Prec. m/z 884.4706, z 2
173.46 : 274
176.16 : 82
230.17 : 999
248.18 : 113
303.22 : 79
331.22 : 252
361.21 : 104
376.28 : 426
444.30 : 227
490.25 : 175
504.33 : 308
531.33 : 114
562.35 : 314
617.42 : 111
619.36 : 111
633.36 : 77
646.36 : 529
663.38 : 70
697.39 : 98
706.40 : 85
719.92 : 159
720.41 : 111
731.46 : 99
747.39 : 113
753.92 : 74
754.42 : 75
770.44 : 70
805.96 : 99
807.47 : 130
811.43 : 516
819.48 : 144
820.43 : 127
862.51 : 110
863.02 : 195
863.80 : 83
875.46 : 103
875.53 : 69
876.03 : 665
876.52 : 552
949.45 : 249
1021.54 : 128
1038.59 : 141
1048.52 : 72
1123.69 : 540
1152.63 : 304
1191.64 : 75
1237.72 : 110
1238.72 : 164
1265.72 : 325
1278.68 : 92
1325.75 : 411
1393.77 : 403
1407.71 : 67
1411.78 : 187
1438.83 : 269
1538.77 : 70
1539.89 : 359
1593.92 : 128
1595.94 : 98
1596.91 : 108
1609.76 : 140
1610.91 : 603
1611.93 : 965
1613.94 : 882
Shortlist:
  [+229.1629]-MESGLSDVTK[+229.1629]DQ, probability 90%
Theoretical neutral mass: 1766.9126 Da; Error: +7.9 ppm; Bond coverage: 9 of 11; Protein: Protein THEM6 (THEM6, Q8WUY1); Location: 197-208; Protein's organism: Homo sapiens; Measured neutral mass: 1766.927 Da; Order not fixed by the main ion series: G4-L5, S6-D7
Interpreted peaks: y3 +K[+229.1629]DQ 619.36; y4 +T 720.41; y5 +V 819.48; y7 +SD 1021.54; y9 +GL 1191.64; y10 +S 1278.68; y11 +E 1407.71; b1 +[+229.1629]-M 361.21; b2 +E 490.25; b5 +SGL 747.39; b7 +SD 949.45; b8 +V 1048.52; b10^2 +TK[+229.1629] 753.92; b11^2 +D 811.43; p-H2O^2 875.46; whole tag 230.17; b10^2+i 754.42

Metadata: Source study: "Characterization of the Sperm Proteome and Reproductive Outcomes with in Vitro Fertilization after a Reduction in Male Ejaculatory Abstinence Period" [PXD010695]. Sample organism: Homo sapiens. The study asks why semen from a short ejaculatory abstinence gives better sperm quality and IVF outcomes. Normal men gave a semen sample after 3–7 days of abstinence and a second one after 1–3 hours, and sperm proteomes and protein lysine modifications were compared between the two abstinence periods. Sample conditions: material: sperm from semen; clinical group: normal. The digestion used trypsin. Recorded with HCD fragmentation (instrument: Orbitrap Fusion).